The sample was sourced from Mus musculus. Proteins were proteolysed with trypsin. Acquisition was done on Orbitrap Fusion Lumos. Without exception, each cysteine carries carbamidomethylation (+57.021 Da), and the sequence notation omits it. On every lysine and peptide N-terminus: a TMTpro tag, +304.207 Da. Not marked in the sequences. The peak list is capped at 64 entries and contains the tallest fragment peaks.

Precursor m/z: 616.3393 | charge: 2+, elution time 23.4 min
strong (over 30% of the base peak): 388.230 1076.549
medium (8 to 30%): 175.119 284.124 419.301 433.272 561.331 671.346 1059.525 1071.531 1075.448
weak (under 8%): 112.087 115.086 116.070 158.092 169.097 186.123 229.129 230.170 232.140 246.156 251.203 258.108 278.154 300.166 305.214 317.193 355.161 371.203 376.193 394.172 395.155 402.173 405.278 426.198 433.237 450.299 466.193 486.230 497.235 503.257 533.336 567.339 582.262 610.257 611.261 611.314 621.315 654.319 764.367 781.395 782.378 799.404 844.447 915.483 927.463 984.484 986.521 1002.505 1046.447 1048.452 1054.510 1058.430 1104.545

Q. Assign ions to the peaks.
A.
* 175.119 = y1
* 246.156 = y2
* 317.193 = y3
* 388.230 = y4
* 503.257 = y5
* 671.346 = y7
* 799.404 = y8
* 433.272 = b1
* 561.331 = b2
* 844.447 = b5
* 915.483 = b6
* 986.521 = b7
* 158.092 = y1-NH3
* 229.129 = y2-NH3
* 300.166 = y3-NH3
* 371.203 = y4-NH3
* 486.230 = y5-NH3
* 654.319 = y7-NH3
* 781.395 = y8-H2O
* 782.378 = y8-NH3
* 405.278 = a1
* 533.336 = a2
* 258.108 = internal ADA
* 284.124 = internal PAD
* 355.161 = internal PADA
* 426.198 = internal PADAA
* 497.235 = internal PADAAA
* 112.087 = immonium R-NH3
* 305.214 = whole tag

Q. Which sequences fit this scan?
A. {"QQPADAAAR": "99%"}

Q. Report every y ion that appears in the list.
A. y1, y2, y3, y4, y5, y7 and y8.

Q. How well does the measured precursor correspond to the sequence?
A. The calculated value is m/z 616.3393, and the resulting error is -0.1 ppm.

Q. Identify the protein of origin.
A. EMILIN-1 (Emilin1, Q99K41), residues 224 to 232.

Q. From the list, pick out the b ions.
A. b1, b2, b5, b6 and b7.